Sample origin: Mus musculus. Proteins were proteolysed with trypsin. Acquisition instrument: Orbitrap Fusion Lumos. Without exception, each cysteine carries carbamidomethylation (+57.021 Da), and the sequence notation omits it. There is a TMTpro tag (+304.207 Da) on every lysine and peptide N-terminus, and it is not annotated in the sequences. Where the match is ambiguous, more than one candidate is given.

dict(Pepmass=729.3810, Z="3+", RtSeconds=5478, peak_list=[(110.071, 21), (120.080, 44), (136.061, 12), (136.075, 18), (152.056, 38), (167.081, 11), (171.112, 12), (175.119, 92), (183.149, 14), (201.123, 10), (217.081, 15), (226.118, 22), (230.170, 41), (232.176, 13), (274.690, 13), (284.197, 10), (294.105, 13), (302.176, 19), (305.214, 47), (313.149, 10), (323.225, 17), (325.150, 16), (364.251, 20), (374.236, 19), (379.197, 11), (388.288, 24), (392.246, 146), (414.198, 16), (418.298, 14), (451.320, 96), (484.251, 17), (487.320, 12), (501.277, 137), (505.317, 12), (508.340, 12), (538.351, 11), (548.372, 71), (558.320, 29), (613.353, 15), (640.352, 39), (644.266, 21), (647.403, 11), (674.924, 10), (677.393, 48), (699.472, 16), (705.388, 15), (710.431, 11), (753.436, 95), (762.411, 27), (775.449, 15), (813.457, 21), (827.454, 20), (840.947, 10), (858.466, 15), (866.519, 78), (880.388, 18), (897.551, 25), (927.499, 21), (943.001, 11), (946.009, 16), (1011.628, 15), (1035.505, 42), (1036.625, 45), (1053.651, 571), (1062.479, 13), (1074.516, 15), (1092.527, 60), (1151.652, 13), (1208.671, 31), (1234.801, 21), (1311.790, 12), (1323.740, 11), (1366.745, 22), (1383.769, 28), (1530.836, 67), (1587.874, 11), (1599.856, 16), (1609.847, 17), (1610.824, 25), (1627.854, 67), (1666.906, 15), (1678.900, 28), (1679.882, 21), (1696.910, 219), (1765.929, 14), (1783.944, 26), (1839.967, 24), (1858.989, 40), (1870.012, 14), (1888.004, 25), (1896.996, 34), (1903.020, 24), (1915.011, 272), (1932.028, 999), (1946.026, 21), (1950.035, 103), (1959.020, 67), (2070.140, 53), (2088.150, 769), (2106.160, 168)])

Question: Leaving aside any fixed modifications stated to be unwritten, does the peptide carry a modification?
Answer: Yes, this peptide has phosphorylation on S3.

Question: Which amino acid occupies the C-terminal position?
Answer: Arginine (R)

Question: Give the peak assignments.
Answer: 175.119: y1 +R, 501.277: y4 +PQT, 1053.651: y9, 613.353: y11(2+) +GD, 1383.769: y13 +GT, 1530.836: y14 +F, 392.246: b1 +S, 484.251: y4-17, 640.352: y5-17, 753.436: y6-17, 866.519: y7-17, 1036.625: y9-17, 1151.652: y10-17, 1208.671: y11-17, 1366.745: y13-17, 1599.856: y15-98, 1696.910: y16-98, 558.320: b3-98, 705.388: b4-98, 762.411: b5-98, 1035.505: b8-98, 1092.527: b9-98, 1587.874: b13-98, 364.251: a1, 284.197: int. GLL, 120.080: imm. F, 305.214: cleaved tag

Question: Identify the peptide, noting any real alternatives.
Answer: {"SPS(+79.97)FGTGDGLLLRPQTR": "98%"}

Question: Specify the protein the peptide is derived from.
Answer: Rho guanine nucleotide exchange factor 17 (Arhgef17, Q80U35), residues 412 to 428.

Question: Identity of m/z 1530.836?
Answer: The peak at m/z 1530.836 is y14: the last 14 residues (FGTGDGLLLRPQTR), charge 1+.

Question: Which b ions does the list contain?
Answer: b1.

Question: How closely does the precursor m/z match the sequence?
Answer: The m/z calculates to 729.3812, so the error is -0.3 ppm.